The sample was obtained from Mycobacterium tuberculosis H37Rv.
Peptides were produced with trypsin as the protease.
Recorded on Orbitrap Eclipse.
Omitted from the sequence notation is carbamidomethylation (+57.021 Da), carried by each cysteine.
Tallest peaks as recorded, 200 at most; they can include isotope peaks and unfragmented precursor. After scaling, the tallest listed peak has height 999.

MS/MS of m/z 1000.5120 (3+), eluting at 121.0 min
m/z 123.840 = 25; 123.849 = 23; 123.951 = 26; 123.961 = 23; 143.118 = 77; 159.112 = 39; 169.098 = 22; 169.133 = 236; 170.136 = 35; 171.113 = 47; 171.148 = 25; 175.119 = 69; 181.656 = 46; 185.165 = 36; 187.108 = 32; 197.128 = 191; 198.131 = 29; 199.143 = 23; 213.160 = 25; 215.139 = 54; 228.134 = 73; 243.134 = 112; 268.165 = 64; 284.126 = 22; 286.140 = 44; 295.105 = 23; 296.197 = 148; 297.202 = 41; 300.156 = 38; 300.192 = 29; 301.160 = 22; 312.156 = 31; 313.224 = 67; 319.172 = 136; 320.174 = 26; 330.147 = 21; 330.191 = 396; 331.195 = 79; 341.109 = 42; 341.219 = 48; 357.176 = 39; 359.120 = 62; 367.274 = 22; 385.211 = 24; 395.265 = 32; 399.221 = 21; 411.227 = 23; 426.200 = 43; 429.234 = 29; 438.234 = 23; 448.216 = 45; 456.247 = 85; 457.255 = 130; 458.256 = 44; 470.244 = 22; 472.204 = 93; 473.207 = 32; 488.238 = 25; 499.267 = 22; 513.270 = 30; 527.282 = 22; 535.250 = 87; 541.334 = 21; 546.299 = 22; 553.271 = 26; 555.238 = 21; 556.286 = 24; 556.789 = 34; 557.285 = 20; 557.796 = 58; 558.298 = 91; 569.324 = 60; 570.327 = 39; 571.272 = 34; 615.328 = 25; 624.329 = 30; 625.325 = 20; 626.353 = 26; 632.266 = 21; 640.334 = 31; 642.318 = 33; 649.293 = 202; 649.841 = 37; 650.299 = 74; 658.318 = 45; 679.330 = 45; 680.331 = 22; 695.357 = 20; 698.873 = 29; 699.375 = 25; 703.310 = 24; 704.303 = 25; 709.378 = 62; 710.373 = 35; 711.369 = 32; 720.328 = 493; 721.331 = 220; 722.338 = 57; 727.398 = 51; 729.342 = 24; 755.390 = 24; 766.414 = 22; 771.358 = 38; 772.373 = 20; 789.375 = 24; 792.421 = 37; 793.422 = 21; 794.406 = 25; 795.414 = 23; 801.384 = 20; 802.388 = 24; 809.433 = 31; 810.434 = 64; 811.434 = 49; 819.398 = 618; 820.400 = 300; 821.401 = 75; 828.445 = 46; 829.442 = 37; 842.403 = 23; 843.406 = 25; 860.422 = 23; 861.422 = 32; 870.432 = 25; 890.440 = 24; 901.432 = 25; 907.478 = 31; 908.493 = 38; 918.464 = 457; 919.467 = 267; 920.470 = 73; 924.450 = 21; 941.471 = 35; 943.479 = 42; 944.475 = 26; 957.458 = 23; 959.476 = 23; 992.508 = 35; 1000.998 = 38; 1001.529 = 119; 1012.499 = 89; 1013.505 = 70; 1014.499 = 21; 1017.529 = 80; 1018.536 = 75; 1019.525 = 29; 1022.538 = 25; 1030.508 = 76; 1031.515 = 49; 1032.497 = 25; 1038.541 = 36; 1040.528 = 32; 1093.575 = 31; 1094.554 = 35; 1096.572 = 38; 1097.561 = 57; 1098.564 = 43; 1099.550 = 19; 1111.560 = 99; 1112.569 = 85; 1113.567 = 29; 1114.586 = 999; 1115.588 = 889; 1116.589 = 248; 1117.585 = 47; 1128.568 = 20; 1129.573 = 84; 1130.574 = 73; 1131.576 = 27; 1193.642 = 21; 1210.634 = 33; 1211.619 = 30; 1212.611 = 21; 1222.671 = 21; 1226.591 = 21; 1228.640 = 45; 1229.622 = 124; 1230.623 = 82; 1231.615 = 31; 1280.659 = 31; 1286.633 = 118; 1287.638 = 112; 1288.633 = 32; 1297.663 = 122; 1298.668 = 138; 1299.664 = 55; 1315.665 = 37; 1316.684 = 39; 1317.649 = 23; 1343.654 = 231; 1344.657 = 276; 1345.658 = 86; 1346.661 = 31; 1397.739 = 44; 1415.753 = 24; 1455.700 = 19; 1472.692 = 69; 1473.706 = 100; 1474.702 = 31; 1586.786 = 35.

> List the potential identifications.
AVGIDLGTTN(+0.98)SVVSVLEGGDPVVVANSEGSR
Est. probability: 0.98

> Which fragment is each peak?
{"1114.586": "y11", "1115.588": "y11 M+1", "819.398": "y8", "720.328": "y7", "918.464": "y9", "820.400": "y8 M+1", "1344.657": "y14 M+1", "919.467": "y9 M+1", "1116.589": "y11 M+2", "169.133": "int PV-CO", "1343.654": "y14", "721.331": "y7 M+1", "649.293": "y6", "197.128": "int PV", "296.197": "int PVV", "1298.668": "b14-H2O M+1", "319.172": "y3", "1229.622": "y12", "1297.663": "b14-H2O", "1286.633": "y13", "243.134": "int LE", "1287.638": "y13 M+1", "1473.706": "y15 M+1", "1111.560": "b12-H2O", "1012.499": "b11-H2O", "535.250": "y5", "1345.658": "y14 M+2", "1112.569": "b12-H2O M+1", "456.247": "b5", "1129.573": "b12", "1230.623": "y12 M+1", "1017.529": "y10", "143.118": "a2", "1030.508": "b11", "821.401": "y8 M+2", "1018.536": "y10 M+1", "650.299": "y6 M+1", "228.134": "b3", "1130.574": "b12 M+1", "920.470": "y9 M+2", "1013.505": "b11-H2O M+1", "1472.692": "y15", "175.119": "y1", "313.224": "a4", "810.434": "b9-H2O", "359.120": "int EGGD", "709.378": "b8-H2O", "569.324": "b6", "557.796": "y11^2+", "1097.561": "y11-NH3", "722.338": "y7 M+2", "1299.664": "b14-H2O M+2", "215.139": "int LE-CO", "727.398": "b8", "1031.515": "b11 M+1", "811.434": "b9-H2O M+1", "341.219": "b4", "1117.585": "y11 M+3", "171.113": "b2", "828.445": "b9", "448.216": "y4", "1228.640": "b13", "286.140": "int GID", "1098.564": "y11-NH3 M+1", "943.479": "b10", "297.202": "int PVV M+1", "570.327": "b6 M+1", "159.112": "int SV-CO", "357.176": "int LEGG", "300.156": "int LEG", "1096.572": "y11-H2O", "829.442": "b9 M+1", "1315.665": "b14", "185.165": "int VL-CO", "170.136": "int PV-CO M+1", "1210.634": "b13-H2O", "187.108": "int SV", "1288.633": "y13 M+2", "395.265": "int PVVV", "312.156": "int DPV", "1474.702": "y15 M+2", "1346.661": "y14 M+3", "1211.619": "b13-NH3", "1113.567": "b12-H2O M+2", "300.192": "int SVL", "198.131": "int PV M+1", "429.234": "int SVLE", "1131.576": "b12 M+2", "626.353": "b7", "320.174": "y3 M+1", "944.475": "b10 M+1", "171.148": "int VV-CO", "901.432": "y9-NH3", "213.160": "int VL", "703.310": "y7-NH3", "385.211": "int VGID", "199.143": "int VV", "438.234": "b5-H2O", "411.227": "int DPVV", "301.160": "y3-H2O", "169.098": "int SV-H2O", "399.221": "int GIDL", "541.334": "a6", "632.266": "y6-NH3", "1014.499": "b11-H2O M+2", "1128.568": "y23-NH3^2+", "801.384": "y8-H2O"}

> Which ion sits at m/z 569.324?
The ion b6 gives the peak at m/z 569.324; it corresponds to the first 6 residues (AVGIDL), charge 1+.